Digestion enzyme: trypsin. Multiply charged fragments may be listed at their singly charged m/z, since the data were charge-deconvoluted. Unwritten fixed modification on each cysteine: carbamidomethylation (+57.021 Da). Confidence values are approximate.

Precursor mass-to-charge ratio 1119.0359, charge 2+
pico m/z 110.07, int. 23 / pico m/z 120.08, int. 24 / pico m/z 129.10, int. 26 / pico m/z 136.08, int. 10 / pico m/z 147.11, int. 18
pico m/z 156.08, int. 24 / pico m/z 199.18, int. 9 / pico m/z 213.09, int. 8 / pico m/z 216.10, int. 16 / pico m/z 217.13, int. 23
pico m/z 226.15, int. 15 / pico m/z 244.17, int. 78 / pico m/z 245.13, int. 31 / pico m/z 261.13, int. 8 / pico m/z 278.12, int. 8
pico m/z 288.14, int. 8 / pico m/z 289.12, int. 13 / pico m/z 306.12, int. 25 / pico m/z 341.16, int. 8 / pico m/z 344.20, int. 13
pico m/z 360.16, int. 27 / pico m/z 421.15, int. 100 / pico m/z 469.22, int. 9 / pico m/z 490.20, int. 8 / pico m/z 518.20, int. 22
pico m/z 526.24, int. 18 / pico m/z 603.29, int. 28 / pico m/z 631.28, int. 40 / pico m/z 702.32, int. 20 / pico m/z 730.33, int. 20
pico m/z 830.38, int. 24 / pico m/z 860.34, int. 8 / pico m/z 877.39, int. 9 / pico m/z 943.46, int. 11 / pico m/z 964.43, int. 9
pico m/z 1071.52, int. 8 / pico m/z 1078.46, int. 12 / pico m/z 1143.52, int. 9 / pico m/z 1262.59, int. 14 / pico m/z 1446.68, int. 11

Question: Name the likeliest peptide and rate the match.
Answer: (-17.03)-QGHDPIAQLQNNFSDMTIPK (firm, 99%)

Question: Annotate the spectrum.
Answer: {"b4": 421.15, "y2": 244.17, "b6": 631.28, "a6": 603.29, "y1-H2O": 129.10, "b3": 306.12, "b8": 830.38, "Imm-F": 120.08, "Imm-H": 110.07, "b5": 518.20, "b7": 702.32, "y1": 147.11, "y2-H2O": 226.15, "b9": 943.46, "b13": 1446.68, "a3": 278.12, "DP internal": 213.09, "b10": 1071.52, "a5": 490.20}

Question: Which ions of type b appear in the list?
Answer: b3, b4, b5, b6, b7, b8, b9, b10 and b13.

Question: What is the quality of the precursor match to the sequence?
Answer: m/z calculated: 1119.0364. Resulting error: -0.5 ppm.

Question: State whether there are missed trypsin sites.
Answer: There are none.

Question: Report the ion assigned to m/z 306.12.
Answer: That's b3 at m/z 306.12, in other words the first 3 residues (QGH), charge 1+.